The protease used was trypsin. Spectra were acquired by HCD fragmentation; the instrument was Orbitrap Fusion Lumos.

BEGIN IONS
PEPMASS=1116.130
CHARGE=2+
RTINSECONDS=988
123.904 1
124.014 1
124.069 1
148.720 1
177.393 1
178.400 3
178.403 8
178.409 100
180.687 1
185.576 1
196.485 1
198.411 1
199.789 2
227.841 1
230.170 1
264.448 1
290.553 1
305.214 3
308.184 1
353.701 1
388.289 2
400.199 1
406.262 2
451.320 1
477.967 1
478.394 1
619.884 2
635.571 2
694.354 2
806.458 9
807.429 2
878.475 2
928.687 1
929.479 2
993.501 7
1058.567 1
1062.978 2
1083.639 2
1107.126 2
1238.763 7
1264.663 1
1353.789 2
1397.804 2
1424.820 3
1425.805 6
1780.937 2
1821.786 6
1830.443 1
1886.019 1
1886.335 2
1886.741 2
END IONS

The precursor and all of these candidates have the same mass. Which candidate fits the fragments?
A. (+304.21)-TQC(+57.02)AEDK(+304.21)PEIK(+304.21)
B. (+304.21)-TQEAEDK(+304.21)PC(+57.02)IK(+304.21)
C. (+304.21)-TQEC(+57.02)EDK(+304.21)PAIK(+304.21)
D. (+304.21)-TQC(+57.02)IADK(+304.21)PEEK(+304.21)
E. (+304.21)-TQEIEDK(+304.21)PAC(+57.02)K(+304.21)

Candidate D.

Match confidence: confident
Matched peaks:
305.214  tag ion
406.262  b1
451.320  y1
619.884  y5 2+
694.354  b3
806.458  y4
807.429  b4
878.475  b5
993.501  b6
1107.126  precursor-H2O 2+
1238.763  y5
1353.789  y6
1397.804  a7
1424.820  y7
1425.805  b7
1780.937  b10